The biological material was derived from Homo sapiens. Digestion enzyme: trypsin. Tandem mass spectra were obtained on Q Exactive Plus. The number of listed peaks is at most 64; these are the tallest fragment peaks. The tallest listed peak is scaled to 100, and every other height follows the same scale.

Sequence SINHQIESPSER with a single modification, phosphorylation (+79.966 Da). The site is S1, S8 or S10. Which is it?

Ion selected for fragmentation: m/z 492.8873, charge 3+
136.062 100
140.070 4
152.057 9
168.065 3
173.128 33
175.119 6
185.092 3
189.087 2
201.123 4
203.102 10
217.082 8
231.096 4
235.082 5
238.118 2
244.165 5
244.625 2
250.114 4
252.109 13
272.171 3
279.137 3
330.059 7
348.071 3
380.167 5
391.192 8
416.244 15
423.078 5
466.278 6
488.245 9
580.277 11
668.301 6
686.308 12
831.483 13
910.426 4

S8 is the site: SINHQIES[+79.9663]PSER. The signal assigned to y4 2+ at 244.625, y3 at 391.192 and y4 at 488.245 is compatible with S8 and not with S10. For b2 at 201.123 and b5 at 580.277, S8 gives a match and placement on S1 gives none.

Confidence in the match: confident, 99%
Peak identities:
173.128: a2
175.119: y1
201.123: b2
244.625: y4 2+
279.137: y5-H3PO4 2+
380.167: NHQ internal
391.192: y3
488.245: y4
580.277: b5
686.308: y6-H3PO4